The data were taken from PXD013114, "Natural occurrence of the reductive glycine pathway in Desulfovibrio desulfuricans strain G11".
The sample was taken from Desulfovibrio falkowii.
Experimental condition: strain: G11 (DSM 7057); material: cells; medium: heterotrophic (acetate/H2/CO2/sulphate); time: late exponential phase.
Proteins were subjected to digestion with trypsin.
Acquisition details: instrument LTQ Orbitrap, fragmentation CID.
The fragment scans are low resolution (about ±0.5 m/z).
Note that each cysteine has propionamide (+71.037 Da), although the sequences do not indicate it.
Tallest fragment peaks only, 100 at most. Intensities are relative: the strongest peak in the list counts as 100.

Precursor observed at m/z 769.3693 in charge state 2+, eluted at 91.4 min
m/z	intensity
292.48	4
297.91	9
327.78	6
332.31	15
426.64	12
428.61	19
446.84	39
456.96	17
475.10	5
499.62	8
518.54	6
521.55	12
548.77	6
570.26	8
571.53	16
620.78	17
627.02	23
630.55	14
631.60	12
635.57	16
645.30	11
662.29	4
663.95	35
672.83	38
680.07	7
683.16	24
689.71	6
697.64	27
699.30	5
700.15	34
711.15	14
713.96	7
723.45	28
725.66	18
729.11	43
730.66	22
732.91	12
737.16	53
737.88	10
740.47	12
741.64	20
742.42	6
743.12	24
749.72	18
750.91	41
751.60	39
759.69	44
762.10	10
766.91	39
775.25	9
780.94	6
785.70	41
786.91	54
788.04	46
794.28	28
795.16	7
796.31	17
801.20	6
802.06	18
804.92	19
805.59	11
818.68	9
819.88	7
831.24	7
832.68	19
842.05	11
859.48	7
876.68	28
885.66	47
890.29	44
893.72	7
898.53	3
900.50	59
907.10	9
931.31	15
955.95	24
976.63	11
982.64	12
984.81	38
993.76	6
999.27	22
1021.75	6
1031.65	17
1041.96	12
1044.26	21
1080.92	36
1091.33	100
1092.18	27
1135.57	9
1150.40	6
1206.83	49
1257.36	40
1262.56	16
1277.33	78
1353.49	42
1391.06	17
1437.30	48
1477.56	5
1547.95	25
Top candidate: LM[+15.9949]ADPYWQELQK [0.90]
PTMs: oxidation on M2; Elemental formula: C70H104N16O21S; Theoretical neutral mass: 1536.7283 Da; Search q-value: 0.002
Fragment matches: 1091.33 = y8, 1277.33 = y10, 446.84 = b4, 1092.18 = y8 isotope, 645.30 = y5, 831.24 = y6, 1150.40 = b9